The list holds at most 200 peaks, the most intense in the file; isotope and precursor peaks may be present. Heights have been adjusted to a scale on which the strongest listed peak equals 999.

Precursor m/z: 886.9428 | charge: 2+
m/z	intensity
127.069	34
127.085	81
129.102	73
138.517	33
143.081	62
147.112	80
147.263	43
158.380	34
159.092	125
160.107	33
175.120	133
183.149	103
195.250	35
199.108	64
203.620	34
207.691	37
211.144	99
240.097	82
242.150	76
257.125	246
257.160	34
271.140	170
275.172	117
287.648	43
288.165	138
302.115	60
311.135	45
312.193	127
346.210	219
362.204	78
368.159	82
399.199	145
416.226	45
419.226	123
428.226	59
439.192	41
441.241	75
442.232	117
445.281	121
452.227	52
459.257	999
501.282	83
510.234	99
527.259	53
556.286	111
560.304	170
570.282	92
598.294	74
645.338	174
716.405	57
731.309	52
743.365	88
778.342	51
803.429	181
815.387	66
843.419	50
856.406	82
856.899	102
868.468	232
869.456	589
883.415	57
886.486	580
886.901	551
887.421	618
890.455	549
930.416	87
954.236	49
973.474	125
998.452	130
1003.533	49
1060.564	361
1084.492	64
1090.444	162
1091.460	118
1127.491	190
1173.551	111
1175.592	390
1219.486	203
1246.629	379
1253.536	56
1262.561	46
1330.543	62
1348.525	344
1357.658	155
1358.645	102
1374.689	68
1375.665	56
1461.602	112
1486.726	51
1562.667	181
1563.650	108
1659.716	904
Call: AAQQQADGLSSGVDVAQK
Match confidence: confident
Mods: none | Chemical formula: C72H121N23O29 | Calculated mass: 1771.8701 Da | Share of listed intensity explained: 27% | Protein: Type III secretion system translocon subunit SctE (sctE, A0A7H8UFY5) | Position in protein: 173-190 | Neutral mass: 1771.871 Da | Residues the ladder does not order: G8-L9, S11-V13
Matched peaks: 147.11 = y1, 275.17 = y2, 346.21 = y3, 445.28 = y4, 560.30 = y5, 803.43 = y8, 890.46 = y9, 1060.56 = y11, 1175.59 = y12, 1246.63 = y13, 1374.69 = y14, 143.08 = b2, 271.14 = b3, 399.20 = b4, 527.26 = b5, 598.29 = b6, 129.10 = y1-H2O, 257.16 = y2-H2O, 1357.66 = y14-NH3, 743.37 = y15-NH3^2, 510.23 = b5-NH3, 1358.65 = y14-NH3 M+1

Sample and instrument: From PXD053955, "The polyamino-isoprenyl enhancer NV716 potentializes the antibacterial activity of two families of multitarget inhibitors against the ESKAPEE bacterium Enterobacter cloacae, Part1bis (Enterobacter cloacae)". The biological material was derived from Enterobacter cloacae. Sample conditions: strain: ATCC 23355; material: cell lysate; extract: streptavidin enrichment of click-labelled proteins. Protein digestion was performed with trypsin. Mass spectrometer: Q Exactive Plus. Note that fragments of known charge are reported as if singly charged.